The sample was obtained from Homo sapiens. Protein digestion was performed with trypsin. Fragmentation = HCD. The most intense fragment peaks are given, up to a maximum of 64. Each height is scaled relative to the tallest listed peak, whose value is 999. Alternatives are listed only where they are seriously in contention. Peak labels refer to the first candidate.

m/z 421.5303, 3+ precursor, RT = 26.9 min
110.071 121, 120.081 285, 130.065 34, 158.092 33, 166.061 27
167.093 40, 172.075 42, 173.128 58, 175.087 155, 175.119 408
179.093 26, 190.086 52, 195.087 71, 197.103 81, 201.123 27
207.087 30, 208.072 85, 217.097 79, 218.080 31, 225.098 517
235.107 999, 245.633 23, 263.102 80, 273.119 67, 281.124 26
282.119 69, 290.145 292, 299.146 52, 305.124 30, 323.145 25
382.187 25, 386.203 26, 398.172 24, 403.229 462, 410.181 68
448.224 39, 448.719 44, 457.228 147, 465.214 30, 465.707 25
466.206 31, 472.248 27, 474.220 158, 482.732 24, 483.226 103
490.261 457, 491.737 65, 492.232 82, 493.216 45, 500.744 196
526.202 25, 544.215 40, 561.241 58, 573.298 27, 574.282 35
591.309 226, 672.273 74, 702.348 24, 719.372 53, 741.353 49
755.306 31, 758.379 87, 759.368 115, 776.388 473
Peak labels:
y1 175.119
y2 290.145
y3 403.229
y4 490.261
y4++ 245.633
y5 591.309
y6 719.372
y7 776.388
y8++ 457.228
y9++ 500.744
y10++ 574.282
b2 263.102
b5 544.215
b6 672.273
y1-NH3 158.092
y2-NH3 273.119
y3-NH3 386.203
y4-H2O 472.248
y5-H2O 573.298
y7-H2O 758.379
y7-NH3 759.368
y8-H2O++ 448.224
y8-NH3++ 448.719
y9-H2O++ 491.737
y9-NH3++ 492.232
b5-H2O 526.202
b7-H2O 755.306
a2 235.107
internal HG-CO 167.093
internal SL-CO 173.128
internal HG 195.087
internal SH-CO 197.103
internal SL 201.123
internal SH-H2O 207.087
internal SH 225.098
internal SHG 282.119
internal HGQ 323.145
internal SHGQ 410.181
immonium H 110.071
immonium F 120.081
Best candidate: N(+0.98)FSHGQTSLDR (confidence 0.99)
PTMs: deamidation on N1
Mass error: +0.3 ppm
Explained intensity: 83%
Taxon: Homo sapiens
Measured neutral mass: 1261.569 Da